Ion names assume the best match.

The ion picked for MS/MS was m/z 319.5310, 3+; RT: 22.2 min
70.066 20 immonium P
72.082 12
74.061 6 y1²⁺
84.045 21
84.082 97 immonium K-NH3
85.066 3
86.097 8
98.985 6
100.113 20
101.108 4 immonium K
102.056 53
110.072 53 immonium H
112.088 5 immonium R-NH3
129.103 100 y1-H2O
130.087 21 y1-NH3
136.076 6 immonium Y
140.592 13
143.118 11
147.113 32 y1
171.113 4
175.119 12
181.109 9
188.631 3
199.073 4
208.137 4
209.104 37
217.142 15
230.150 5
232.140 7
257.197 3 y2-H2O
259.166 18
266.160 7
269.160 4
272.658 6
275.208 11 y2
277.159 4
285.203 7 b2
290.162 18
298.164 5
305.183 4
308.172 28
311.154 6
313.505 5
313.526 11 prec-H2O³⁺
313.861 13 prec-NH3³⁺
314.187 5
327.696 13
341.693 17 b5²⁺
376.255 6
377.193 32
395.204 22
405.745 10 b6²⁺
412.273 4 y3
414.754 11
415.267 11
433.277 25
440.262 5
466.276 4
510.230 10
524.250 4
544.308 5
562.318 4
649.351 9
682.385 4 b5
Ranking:
#1 RKPYHKK, 80%
#2 something else, 20%
Observed mass: 955.571 Da

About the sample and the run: Source species: Homo sapiens. Sample details: strain: U2OS; material: cells (histone gel bands from total extract). Protease for the digest: trypsin. MS2 spectra: HCD, acquired on Q Exactive HF.